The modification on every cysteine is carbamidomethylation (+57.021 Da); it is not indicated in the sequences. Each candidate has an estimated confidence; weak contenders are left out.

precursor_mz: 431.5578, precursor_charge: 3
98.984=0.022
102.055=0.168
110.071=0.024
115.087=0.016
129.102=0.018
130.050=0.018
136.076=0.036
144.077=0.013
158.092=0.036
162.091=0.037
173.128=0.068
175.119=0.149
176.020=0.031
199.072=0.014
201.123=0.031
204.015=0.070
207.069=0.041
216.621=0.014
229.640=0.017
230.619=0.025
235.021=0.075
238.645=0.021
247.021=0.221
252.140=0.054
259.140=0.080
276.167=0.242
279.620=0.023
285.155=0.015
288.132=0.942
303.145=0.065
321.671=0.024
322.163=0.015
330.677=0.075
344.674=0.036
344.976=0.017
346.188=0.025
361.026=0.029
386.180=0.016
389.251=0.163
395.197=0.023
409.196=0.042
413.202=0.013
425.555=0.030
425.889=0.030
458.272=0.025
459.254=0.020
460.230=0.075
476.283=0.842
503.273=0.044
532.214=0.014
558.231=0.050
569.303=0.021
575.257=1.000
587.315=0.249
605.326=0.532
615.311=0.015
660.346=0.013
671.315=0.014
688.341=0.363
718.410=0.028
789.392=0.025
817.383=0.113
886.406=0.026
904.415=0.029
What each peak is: y1 = 175.12; y2 = 276.17; y3 = 389.25; y4 = 476.28; y4++ = 238.65; y5 = 605.33; y6 = 718.41; b2 = 346.19; b3 = 460.23; b3++ = 230.62; b4 = 575.26; b4++ = 288.13; b5 = 688.34; b5++ = 344.67; b6 = 817.38; b6++ = 409.20; b7 = 904.42; y1-NH3 = 158.09; y2-NH3 = 259.14; y4-H2O = 458.27; y4-NH3 = 459.25; y4-H2O++ = 229.64; y5-H2O = 587.32; b4-NH3 = 558.23; b4-NH3++ = 279.62; b5-NH3 = 671.32; b7-H2O = 886.41; a1 = 162.09; a5 = 660.35; a6 = 789.39; precursor-H2O+++ = 425.56; int(SL-CO) = 173.13; int(SL) = 201.12; int(RND) = 386.18; immonium E = 102.06; immonium Y = 136.08; precursor-H2O+++ isotope = 425.89
Possible identities:
  (+26.02)-YRNDLESLTR, probability 90%
Calculated monoisotopic mass: 1291.6521 Da
Share of listed intensity explained: 85%
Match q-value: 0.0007
Source protein: Mitotic chromosome and X-chromosome-associated protein mix-1 (mix-1, Q09591)
Location: 375-384
Protein's organism: Caenorhabditis elegans
Order taken from the database: Y1-R2

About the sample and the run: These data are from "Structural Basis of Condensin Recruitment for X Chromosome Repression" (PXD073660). Taxonomy: Caenorhabditis elegans. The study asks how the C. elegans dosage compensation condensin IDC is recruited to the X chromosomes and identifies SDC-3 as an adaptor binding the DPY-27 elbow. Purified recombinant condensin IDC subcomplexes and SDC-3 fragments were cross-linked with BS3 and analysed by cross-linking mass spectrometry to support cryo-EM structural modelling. The enzyme used for digestion was trypsin. The mass spectrometer used for acquisition was Orbitrap Ascend.